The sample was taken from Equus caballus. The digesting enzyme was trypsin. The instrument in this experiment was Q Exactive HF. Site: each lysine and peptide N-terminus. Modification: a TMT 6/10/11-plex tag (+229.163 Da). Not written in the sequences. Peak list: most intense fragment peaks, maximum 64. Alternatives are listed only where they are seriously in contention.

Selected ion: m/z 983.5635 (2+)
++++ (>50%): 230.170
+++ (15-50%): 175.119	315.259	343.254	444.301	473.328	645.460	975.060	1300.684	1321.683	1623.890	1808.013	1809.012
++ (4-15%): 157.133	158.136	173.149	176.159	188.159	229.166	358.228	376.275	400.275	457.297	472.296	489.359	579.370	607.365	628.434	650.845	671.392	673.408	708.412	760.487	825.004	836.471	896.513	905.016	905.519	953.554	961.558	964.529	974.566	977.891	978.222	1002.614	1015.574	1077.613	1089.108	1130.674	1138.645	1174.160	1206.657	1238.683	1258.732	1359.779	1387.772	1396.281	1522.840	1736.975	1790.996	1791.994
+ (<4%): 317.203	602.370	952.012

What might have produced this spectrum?
  LTYTQQLEDLKR (confidence 0.99)

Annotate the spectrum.
175.119  y(1)+
230.170  cleaved tag
315.259  a(1)+
343.254  b(1)+
444.301  b(2)+
579.370  a(3)+
607.365  b(3)+
628.434  y(3)-NH3+
645.460  y(3)+
671.392  y(9)-H2O++
708.412  b(4)+
760.487  y(4)+
836.471  b(5)+
896.513  b(11)++
964.529  b(6)+
974.566  precursor-H2O++
975.060  precursor-NH3++
1002.614  y(6)+
1077.613  b(7)+
1130.674  y(7)+
1206.657  b(8)+
1258.732  y(8)+
1321.683  b(9)+
1359.779  y(9)+
1522.840  y(10)+
1623.890  y(11)+

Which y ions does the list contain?
y1, y3, y4, y6, y7, y8, y9, y10 and y11.

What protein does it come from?
Myosin-7 (MYH7, Q8MJU9), residues 1306 to 1317.

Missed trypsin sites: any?
1; cleavage was missed after K11.

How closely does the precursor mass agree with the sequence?
We calculate m/z 983.5723, so the error is -9.0 ppm.